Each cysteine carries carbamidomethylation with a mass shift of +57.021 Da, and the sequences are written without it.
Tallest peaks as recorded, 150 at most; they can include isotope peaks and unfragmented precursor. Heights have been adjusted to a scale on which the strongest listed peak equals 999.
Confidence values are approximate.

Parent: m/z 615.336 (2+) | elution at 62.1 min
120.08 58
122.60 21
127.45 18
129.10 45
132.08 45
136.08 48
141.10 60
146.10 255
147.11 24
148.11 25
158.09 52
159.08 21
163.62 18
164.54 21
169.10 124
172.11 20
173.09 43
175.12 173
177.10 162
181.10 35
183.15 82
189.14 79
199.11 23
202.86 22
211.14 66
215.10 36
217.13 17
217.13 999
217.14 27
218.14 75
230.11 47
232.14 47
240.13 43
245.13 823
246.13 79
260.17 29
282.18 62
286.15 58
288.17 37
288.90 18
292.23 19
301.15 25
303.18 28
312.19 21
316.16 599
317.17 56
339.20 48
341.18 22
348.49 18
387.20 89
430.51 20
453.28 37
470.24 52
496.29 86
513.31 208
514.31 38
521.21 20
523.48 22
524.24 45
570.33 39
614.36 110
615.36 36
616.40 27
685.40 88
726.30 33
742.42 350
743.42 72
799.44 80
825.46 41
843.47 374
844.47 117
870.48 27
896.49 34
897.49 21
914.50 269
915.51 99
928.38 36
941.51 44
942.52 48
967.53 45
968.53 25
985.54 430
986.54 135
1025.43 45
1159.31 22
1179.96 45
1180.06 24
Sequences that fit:
1) (+26)-FAAATGATPIAGR (0.80)
Explained peaks:
ion	m/z
a2	217.13
b2	245.13
b3	316.16
y11	985.54
y9	843.47
y8	742.42
y10	914.50
a1	146.10
y5	513.31
y1	175.12
y11 iso1	986.54
y9 iso1	844.47
y10 iso1	915.51
b4	387.20
y7	685.40
y5-NH3	496.29
int PI-CO	183.15
b2 iso1	246.13
a2 iso1	218.14
y8 iso1	743.42
int PI	211.14
int PIA	282.18
imm. F	120.08
y3-NH3	286.15
b3 iso1	317.17
y1-NH3	158.09
b5-H2O	470.24
int PIAG	339.20
int ATG	230.11
y2	232.14
y11-H2O	967.53
int AT	173.09
y9-H2O	825.46
y5 iso1	514.31
a3	288.17
int TP-H2O	181.10
y10-H2O	896.49
y3	303.18
int AATG	301.15
y11-H2O iso1	968.53
int TP	199.11
y10-H2O iso1	897.49
int TPI	312.19
int TG	159.08

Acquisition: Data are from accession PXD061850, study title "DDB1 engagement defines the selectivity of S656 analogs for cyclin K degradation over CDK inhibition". Source organism: Homo sapiens. Sample details: strain: OCI-AML5; material: cells. Proteins were cut into peptides with trypsin. Setup: Q Exactive HF, HCD.